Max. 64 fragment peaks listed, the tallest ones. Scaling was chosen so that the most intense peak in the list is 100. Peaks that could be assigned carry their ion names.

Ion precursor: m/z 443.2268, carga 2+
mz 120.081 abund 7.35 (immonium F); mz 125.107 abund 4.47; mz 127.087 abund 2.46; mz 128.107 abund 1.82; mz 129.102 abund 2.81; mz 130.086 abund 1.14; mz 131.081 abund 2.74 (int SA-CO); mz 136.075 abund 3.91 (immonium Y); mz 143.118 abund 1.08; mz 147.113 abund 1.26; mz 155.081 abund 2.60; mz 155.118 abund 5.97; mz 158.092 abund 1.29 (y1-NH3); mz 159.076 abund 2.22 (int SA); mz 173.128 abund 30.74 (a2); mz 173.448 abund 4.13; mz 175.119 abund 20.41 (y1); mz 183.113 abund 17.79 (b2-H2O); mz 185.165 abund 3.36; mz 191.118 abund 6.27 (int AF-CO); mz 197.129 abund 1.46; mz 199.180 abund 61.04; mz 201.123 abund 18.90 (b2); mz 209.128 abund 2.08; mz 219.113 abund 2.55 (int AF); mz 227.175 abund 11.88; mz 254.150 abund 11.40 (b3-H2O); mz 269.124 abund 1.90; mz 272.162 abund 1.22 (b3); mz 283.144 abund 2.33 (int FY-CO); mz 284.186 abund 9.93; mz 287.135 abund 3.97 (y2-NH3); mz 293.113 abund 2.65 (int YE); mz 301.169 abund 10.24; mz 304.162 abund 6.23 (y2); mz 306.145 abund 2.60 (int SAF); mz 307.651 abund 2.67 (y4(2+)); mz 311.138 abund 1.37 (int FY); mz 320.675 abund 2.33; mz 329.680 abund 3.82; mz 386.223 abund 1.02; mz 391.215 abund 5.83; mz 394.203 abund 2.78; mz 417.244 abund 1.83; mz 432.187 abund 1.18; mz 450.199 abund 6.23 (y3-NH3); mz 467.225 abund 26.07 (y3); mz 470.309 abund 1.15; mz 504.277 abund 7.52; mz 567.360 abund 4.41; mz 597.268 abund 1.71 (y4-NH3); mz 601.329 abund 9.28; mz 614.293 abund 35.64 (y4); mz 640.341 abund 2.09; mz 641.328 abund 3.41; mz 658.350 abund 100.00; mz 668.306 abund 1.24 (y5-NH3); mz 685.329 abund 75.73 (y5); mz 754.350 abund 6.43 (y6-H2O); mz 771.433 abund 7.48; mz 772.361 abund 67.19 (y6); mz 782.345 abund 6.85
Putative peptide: LSAFYER
Probability correct: 99%
Other contenders: none close
Theoretical neutral mass: 884.4392 Da
Error: -0.2 ppm
Matched intensity: 56%
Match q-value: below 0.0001
Observed mass: 884.439 Da
Likely also present: LIGPSIER (2+, m/z 442.76): 227.175 b2 | 417.244 y3 | 504.277 y4 | 601.329 y5 | 658.350 y6 | 771.433 y7

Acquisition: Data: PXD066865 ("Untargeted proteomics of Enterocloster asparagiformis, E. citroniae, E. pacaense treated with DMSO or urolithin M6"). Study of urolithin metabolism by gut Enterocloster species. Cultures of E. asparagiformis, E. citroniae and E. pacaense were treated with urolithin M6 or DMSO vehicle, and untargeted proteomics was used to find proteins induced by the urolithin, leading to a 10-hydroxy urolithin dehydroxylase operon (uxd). Experimental condition: material: cell lysate; treatment: vehicle (DMSO); time: 4 h. The sample was digested using trypsin. Instrument: Orbitrap Fusion.